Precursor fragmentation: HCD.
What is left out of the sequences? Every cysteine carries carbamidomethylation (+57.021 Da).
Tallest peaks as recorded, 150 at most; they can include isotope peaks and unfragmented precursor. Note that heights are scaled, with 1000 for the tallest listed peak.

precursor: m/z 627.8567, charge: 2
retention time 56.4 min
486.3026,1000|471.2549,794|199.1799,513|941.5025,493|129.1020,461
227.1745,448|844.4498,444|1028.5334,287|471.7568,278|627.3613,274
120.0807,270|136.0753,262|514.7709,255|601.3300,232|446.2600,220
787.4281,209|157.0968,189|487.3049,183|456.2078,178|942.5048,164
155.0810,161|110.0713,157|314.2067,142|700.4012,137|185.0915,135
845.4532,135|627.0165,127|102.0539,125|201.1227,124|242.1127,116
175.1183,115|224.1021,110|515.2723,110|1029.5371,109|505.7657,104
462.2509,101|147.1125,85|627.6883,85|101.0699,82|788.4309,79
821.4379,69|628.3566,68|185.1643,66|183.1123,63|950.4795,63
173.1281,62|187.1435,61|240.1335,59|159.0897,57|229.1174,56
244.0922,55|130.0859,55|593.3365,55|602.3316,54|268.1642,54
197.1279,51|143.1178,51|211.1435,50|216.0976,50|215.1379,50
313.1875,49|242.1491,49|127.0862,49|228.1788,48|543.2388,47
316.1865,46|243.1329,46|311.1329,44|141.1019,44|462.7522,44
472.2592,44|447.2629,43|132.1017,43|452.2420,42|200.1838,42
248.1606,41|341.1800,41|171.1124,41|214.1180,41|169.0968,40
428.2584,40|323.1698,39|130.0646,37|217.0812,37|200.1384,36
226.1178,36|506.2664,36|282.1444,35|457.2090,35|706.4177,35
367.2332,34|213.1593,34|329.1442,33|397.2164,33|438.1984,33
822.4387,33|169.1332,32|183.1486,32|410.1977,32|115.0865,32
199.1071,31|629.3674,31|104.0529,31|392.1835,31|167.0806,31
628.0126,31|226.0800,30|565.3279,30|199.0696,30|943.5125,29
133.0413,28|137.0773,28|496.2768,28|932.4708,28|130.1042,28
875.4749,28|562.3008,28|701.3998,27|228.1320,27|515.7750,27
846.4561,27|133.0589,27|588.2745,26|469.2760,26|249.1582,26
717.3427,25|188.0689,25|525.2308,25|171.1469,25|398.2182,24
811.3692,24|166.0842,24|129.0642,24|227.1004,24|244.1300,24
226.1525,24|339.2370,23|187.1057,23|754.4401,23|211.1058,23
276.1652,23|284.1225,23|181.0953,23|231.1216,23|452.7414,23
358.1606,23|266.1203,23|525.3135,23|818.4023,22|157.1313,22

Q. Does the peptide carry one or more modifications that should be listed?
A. Negative.

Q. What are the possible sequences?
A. LLSPGSVDPLTR (0.99)

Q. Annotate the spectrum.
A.
127.0862	internal-PG-CO
155.0810	internal-PG
157.0968	internal-SP-CO
167.0806	internal-SP-H2O
169.0968	internal-SV-H2O
173.1281	internal-LS-CO
175.1183	y_1+
183.1123	internal-LS-H2O
183.1486	internal-PL-CO
185.0915	internal-SP
187.1057	internal-SV
187.1435	internal-LT-CO
197.1279	internal-LT-H2O
199.1799	a_2+
200.1838	a_2+ M+1
201.1227	internal-LS
211.1435	internal-PL
215.1379	internal-LT
224.1021	internal-SPG-H2O
226.1178	internal-GSV-H2O
227.1745	b_2+
228.1788	b_2+ M+1
242.1127	internal-SPG
244.1300	internal-GSV
276.1652	y_2+
314.2067	b_3+
329.1442	internal-SPGS
341.1800	internal-PGSV
456.2078	internal-PGSVD
457.2090	internal-PGSVD M+1
462.2509	y_9-H2O++
462.7522	y_9-H2O++ M+1
469.2760	y_4-NH3+
471.2549	y_9++
471.7568	y_9++ M+1
472.2592	y_9++ M+2
486.3026	y_4+
487.3049	y_4+ M+1
505.7657	y_10-H2O++
506.2664	y_10-H2O++ M+1
514.7709	y_10++
515.2723	y_10++ M+1
515.7750	y_10++ M+2
601.3300	y_5+
602.3316	y_5+ M+1
700.4012	y_6+
701.3998	y_6+ M+1
787.4281	y_7+
788.4309	y_7+ M+1
844.4498	y_8+
845.4532	y_8+ M+1
846.4561	y_8+ M+2
941.5025	y_9+
942.5048	y_9+ M+1
943.5125	y_9+ M+2
1028.5334	y_10+
1029.5371	y_10+ M+1

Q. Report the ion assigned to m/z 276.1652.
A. The m/z 276.1652 peak is y_2+, meaning the last 2 residues (TR), charge 1+.

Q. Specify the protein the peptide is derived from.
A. Serpin B6 (SERPINB6, P35237), residues 149 to 160.

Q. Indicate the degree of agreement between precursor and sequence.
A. Expected m/z 627.8563; deviation +0.7 ppm.